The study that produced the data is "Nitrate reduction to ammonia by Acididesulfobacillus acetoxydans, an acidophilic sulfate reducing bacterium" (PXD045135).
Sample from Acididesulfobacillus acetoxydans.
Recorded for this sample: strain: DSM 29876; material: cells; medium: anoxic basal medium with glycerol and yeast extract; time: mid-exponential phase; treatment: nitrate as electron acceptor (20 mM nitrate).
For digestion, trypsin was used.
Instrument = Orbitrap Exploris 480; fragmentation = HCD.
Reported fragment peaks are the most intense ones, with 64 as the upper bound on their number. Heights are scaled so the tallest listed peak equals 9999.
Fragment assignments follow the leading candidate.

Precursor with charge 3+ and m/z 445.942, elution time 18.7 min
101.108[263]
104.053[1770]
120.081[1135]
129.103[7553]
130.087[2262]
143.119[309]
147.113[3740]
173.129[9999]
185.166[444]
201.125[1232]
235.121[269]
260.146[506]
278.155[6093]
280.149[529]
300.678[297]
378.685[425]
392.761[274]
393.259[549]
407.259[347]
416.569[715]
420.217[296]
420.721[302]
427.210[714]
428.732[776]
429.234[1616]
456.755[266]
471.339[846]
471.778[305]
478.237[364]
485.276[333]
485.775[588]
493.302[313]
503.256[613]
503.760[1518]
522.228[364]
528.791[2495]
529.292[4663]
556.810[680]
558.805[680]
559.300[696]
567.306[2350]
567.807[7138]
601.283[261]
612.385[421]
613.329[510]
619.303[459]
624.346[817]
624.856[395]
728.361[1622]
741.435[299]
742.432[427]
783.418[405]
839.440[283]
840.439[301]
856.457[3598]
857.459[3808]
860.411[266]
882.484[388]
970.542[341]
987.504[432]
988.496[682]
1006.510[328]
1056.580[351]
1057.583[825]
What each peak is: no assignments
Sequence: unassigned